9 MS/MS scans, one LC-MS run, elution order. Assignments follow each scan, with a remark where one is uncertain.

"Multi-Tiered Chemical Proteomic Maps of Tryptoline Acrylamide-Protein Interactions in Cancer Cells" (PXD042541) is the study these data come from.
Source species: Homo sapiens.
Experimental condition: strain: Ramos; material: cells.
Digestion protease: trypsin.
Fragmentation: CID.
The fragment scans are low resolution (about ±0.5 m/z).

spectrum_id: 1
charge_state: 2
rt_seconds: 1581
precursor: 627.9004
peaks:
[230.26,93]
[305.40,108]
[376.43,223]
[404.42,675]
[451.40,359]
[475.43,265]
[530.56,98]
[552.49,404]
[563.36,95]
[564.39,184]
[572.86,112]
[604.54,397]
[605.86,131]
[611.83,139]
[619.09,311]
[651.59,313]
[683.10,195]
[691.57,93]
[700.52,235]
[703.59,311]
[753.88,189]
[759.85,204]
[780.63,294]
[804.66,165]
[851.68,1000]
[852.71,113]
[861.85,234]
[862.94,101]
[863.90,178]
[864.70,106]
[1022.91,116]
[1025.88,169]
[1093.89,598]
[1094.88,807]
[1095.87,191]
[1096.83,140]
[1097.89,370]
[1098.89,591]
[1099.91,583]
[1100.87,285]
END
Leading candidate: none found

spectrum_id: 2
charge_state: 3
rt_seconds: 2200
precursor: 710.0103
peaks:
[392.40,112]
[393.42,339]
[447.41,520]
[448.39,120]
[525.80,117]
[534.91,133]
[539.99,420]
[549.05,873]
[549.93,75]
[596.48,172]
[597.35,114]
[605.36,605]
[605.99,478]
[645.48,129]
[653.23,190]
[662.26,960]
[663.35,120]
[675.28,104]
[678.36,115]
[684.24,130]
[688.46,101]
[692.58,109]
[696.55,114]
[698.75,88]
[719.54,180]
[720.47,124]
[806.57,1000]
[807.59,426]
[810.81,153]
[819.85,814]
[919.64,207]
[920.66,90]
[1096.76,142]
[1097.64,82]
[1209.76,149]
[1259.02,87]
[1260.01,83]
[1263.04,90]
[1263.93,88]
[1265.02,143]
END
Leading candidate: no reliable match

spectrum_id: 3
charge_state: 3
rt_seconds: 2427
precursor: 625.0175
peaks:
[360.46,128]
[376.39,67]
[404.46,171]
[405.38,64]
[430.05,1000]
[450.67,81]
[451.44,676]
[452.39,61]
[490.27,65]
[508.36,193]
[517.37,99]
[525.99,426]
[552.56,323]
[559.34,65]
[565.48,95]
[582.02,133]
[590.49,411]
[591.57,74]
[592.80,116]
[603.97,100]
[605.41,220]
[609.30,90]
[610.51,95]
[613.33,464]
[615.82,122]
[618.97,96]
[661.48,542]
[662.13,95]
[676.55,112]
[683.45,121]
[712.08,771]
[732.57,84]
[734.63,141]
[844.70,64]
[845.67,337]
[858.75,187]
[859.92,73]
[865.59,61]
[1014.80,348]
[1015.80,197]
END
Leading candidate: [TMTpro]-STAGIMNAEAATK[TMTpro] 90%
Mass error: +1.9 ppm; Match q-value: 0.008; Protein match: MAP7 domain-containing protein 3 (MAP7D3, Q8IWC1)
Peaks accounted for:
mz,ion
451.44,y1+
452.39,y1+ iso1
490.27,b7++
525.99,b8++
552.56,y2+
590.49,b9++
661.48,b11++
676.55,y4-H2O+
712.08,b12++
732.57,y12-H2O++
734.63,b5+
865.59,b6+

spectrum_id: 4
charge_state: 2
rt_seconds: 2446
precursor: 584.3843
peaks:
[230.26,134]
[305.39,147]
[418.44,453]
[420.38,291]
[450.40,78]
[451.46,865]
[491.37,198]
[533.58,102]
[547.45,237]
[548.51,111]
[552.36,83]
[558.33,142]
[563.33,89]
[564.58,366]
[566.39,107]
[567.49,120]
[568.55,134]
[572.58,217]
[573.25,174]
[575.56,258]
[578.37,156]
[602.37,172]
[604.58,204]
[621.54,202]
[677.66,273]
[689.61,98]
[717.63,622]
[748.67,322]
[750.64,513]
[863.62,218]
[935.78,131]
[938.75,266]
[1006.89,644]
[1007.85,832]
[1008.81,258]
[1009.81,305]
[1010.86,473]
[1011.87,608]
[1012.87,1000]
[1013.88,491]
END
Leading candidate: no confident match

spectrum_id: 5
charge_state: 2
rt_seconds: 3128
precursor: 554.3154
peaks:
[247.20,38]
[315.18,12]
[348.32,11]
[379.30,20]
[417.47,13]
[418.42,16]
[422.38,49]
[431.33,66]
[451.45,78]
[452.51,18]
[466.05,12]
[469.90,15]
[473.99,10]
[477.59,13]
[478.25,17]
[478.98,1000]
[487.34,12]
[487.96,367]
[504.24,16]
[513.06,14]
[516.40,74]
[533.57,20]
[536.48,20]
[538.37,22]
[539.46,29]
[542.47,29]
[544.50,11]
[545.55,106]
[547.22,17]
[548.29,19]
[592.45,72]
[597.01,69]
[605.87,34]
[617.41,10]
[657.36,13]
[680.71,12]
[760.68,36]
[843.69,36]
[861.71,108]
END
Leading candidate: unknown

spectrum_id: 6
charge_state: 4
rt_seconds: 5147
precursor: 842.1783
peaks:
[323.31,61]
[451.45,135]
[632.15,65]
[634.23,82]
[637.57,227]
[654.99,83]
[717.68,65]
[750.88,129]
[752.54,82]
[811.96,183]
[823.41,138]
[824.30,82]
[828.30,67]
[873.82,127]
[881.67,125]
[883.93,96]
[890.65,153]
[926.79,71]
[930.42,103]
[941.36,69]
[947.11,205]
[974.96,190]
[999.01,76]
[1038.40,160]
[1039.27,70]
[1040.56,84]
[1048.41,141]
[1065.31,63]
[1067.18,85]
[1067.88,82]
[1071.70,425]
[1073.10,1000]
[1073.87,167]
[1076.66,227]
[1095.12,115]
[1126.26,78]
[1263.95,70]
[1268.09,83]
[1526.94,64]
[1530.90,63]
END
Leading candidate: unassigned

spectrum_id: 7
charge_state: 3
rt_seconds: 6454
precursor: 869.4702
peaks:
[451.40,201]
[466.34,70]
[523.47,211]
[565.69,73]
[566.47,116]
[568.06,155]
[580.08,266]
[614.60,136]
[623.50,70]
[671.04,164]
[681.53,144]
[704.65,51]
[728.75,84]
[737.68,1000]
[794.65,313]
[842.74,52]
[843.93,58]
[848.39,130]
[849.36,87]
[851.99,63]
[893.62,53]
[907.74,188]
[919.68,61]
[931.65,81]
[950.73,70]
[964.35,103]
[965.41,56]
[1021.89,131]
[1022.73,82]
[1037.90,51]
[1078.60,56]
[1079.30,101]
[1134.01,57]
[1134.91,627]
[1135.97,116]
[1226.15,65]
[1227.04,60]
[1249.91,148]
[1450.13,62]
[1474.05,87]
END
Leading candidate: no peptide assigned

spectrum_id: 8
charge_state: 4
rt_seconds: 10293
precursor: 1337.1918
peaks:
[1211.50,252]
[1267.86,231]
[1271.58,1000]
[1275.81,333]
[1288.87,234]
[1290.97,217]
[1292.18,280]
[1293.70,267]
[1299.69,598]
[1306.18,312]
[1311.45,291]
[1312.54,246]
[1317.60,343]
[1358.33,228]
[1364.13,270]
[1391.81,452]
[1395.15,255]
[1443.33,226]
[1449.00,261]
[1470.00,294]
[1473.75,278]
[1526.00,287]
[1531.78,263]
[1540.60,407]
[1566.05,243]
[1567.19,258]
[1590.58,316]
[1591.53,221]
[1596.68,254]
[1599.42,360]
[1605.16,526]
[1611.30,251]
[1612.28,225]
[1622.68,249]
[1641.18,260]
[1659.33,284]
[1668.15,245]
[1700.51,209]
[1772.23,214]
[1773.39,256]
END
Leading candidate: no reliable match

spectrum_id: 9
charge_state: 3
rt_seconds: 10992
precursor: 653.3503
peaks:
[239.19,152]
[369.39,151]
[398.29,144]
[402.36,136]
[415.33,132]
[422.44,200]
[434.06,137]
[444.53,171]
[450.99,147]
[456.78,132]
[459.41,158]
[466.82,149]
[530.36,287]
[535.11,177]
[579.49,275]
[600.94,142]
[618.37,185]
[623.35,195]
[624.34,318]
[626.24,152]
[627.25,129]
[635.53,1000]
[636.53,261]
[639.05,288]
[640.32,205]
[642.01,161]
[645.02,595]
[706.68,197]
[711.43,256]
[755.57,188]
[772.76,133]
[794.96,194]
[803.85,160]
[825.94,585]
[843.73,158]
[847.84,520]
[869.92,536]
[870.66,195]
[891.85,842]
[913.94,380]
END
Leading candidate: unidentified